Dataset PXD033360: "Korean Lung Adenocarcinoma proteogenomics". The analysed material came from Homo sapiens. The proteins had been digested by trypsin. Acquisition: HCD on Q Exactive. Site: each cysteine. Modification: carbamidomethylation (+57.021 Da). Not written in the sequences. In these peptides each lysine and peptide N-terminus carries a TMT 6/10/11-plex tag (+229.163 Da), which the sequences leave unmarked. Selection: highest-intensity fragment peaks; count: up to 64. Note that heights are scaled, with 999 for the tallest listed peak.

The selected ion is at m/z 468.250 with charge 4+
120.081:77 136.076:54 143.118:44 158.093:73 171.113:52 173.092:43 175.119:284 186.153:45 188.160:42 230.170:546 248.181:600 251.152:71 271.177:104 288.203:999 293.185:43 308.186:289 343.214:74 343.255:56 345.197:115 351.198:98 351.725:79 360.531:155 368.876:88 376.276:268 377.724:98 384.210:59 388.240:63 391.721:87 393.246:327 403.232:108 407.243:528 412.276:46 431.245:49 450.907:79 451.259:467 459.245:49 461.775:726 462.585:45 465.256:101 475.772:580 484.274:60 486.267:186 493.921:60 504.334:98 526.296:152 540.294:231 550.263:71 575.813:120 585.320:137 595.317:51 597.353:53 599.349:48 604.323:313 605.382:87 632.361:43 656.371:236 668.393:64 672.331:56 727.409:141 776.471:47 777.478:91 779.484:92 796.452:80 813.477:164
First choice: DRLAQHEAGLM(ox)DLR
Probability correct: 99%
Close rivals: none
Modifications: oxidation on M11
Calculated monoisotopic mass: 1868.9730 Da
Intensity explained: 54%
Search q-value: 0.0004
Protein match: Laminin subunit alpha-5 (LAMA5, O15230)
Location: 2372-2385
Peak identities:
120.081 77 ?
136.076 54 ?
143.118 44 internal GL-CO
158.093 73 y_1-NH3
171.113 52 internal GL
173.092 43 ?
175.119 284 y_1
186.153 45 ?
188.160 42 ?
230.170 546 tag ion
248.181 600 ?
251.152 71 b_2 2+
271.177 104 y_2-NH3
288.203 999 y_2
293.185 43 ?
308.186 289 ?
343.214 74 b_4 2+
343.255 56 ?
345.197 115 b_1
351.198 98 ?
351.725 79 ?
360.531 155 b_7 3+
368.876 88 ?
376.276 268 ?
377.724 98 ?
384.210 59 b_8 3+
388.240 63 ?
391.721 87 ?
393.246 327 ?
403.232 108 y_3
407.243 528 b_5 2+
412.276 46 ?
431.245 49 ?
450.907 79 ?
451.259 467 ?
459.245 49 ?
461.775 726 ?
462.585 45 ?
465.256 101 ?
475.772 580 b_6 2+
484.274 60 b_2-NH3
486.267 186 y_4-CH4SO
493.921 60 ?
504.334 98 ?
526.296 152 ?
540.294 231 b_7 2+
550.263 71 y_4
575.813 120 b_8 2+
585.320 137 ?
595.317 51 b_9-H2O 2+
597.353 53 b_3-NH3
599.349 48 y_5-CH4SO
604.323 313 b_9 2+
605.382 87 ?
632.361 43 ?
656.371 236 y_6-CH4SO
668.393 64 b_4-NH3
672.331 56 ?
727.409 141 y_7-CH4SO
776.471 47 ?
777.478 91 ?
779.484 92 ?
796.452 80 b_5-NH3
813.477 164 b_5